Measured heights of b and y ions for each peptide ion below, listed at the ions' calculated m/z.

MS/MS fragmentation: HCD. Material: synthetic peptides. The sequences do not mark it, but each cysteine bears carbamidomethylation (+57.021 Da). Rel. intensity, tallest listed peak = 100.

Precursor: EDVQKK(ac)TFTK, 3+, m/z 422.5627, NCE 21
(147.113 13) (y1), (198.118 3) (y3^2), (245.077 5) (b2), (248.160 16) (y2), (248.642 4) (y4^2), (333.695 4) (y5^2), (395.229 29) (y3), (397.742 100) (y6^2)
(461.771 63) (y7^2), (496.277 36) (y4), (511.306 47) (y8^2), (568.819 23) (y9^2), (666.382 12) (y5), (794.477 2) (y6)

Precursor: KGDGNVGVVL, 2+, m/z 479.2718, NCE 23
(132.102 23) (y1), (231.170 31) (y2), (314.656 5) (b7^2), (364.190 12) (b8^2), (413.725 5) (b9^2), (571.283 3) (b6), (628.305 17) (b7), (727.373 100) (b8)
(826.442 44) (b9)

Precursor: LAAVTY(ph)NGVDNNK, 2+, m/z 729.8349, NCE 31
(147.113 6) (y1), (185.128 69) (b2), (256.166 88) (b3), (261.156 7) (y2), (355.234 8) (b4), (375.199 15) (y3), (456.282 1) (b5), (490.226 29) (y4)
(552.721 28) (y9^2), (589.294 7) (y5), (602.256 14) (y10^2), (637.774 4) (y11^2), (646.315 26) (y6), (760.358 29) (y7), (1003.388 41) (y8), (1104.436 100) (y9)
(1203.504 26) (y10), (1274.541 18) (y11), (1345.578 5) (y12)

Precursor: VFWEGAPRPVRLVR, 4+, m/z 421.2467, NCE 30
(175.119 5) (y1), (247.144 5) (b2), (331.554 1) (y8^3), (370.250 2) (y6^2), (374.240 19) (y10^3), (387.271 1) (y3), (417.254 19) (y11^3), (479.281 100) (y12^3)
(496.827 3) (y8^2), (528.304 54) (y13^3), (560.857 28) (y10^2), (625.378 32) (y11^2), (718.418 9) (y12^2)

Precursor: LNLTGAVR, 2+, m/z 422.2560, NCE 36
(175.119 49) (y1), (228.134 80) (b2), (274.187 6) (y2), (341.218 3) (b3), (345.224 7) (y3), (402.246 87) (y4), (442.266 2) (b4), (503.294 100) (y5)
(616.378 75) (y6), (730.421 43) (y7)

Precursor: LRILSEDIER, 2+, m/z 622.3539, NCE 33
(175.119 68) (y1), (270.192 17) (b2), (304.162 5) (y2), (383.277 3) (b3), (414.235 5) (b7^2), (417.246 81) (y3), (496.361 6) (b4), (532.273 13) (y4)
(565.812 8) (y9^2), (583.393 3) (b5), (661.315 6) (y5), (712.435 11) (b6), (748.347 24) (y6), (827.462 100) (b7), (861.431 24) (y7), (940.546 15) (b8)
(974.515 42) (y8), (1069.589 30) (b9)

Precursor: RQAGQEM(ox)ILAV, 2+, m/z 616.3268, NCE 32
(118.086 9) (y1), (189.123 23) (y2), (271.146 2) (b5^2), (285.167 6) (b2), (302.207 4) (y3), (335.667 13) (b6^2), (356.204 10) (b3), (409.185 100) (b7^2)
(413.226 5) (b4), (465.727 19) (b8^2), (522.269 5) (b9^2), (541.284 20) (b5), (557.787 1) (b10^2), (670.327 33) (b6), (817.362 95) (b7), (930.446 90) (b8)
(1043.530 22) (b9), (1114.567 6) (b10)

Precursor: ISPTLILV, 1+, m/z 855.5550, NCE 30
(201.123 5) (b2), (231.170 7) (y2), (298.176 8) (b3), (399.224 50) (b4), (512.308 100) (b5), (625.392 69) (b6), (655.439 18) (y6), (738.476 10) (b7)

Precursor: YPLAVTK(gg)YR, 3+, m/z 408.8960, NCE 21
(175.119 12) (y1), (261.123 17) (b2), (290.664 9) (y3^2), (338.182 79) (y2), (341.188 35) (y4^2), (374.207 8) (b3), (390.722 14) (y5^2), (426.240 6) (y6^2)
(444.253 7) (b7^2), (445.245 40) (b4), (482.782 23) (y7^2), (531.309 100) (y8^2), (544.313 38) (b5), (580.320 47) (y3), (645.361 7) (b6), (681.368 50) (y4)
(780.436 18) (y5), (851.473 24) (y6), (964.557 4) (y7)

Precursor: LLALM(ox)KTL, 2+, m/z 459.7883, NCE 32
(132.102 13) (y1), (227.175 100) (b2), (233.150 8) (y2), (298.213 28) (b3), (311.186 7) (y5^2), (346.704 5) (y6^2), (361.245 60) (y3), (394.241 2) (b7^2)
(403.246 5) (y7^2), (411.297 2) (b4), (508.280 48) (y4), (621.364 31) (y5), (692.401 83) (y6), (787.475 6) (b7), (805.485 18) (y7)